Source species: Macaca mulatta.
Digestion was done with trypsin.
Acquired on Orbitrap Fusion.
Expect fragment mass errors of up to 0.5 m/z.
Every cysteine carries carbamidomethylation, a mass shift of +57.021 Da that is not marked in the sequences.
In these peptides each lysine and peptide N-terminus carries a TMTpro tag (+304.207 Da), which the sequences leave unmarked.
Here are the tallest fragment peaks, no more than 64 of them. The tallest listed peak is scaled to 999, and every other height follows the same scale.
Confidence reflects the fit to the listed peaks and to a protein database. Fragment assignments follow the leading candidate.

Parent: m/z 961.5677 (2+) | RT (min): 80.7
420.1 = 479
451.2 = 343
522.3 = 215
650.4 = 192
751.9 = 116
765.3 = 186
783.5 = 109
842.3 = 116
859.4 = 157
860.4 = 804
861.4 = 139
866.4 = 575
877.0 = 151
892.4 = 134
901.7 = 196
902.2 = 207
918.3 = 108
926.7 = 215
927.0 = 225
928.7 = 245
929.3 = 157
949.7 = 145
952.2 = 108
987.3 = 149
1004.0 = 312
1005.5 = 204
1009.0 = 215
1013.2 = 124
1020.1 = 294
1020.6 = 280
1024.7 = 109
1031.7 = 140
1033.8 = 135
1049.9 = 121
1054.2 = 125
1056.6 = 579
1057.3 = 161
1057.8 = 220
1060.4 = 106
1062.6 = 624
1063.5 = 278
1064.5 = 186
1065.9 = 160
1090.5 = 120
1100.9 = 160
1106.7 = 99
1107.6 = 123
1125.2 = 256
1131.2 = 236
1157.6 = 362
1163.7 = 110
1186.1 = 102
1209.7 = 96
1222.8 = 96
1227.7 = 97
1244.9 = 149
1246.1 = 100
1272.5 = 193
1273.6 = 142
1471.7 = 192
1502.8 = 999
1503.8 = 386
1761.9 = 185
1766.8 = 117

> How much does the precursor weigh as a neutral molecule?
Subtract 1.00728 from the m/z and multiply the result by 2: 1921.121 Da.

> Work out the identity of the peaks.
451.2 → y1+ +K
522.3 → y2+ +A
650.4 → y3+ +Q
860.4 → y5+ +PI
1056.6 → y7+ +PV
1157.6 → y8+ +T
1502.8 → y11+ +PTF
751.9 → y11++
420.1 → b1+ +D
765.3 → b4+ +PTF
866.4 → b5+ +T
1062.6 → b7+ +PV
1471.7 → b11+
861.4 → y5+ iso1
1063.5 → b7+ iso1
1503.8 → y11+ iso1

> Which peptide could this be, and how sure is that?
DPTFTPVPIQAK
Chance of being right: 99%
Lower-ranked matches: none found

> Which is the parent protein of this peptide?
Angiotensinogen (AGT, G7MFR4), residues 64 to 75.

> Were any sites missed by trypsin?
None.

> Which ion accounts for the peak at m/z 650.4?
The peak at m/z 650.4 is assigned to y3+, which represents the last 3 residues (QAK), charge 1+.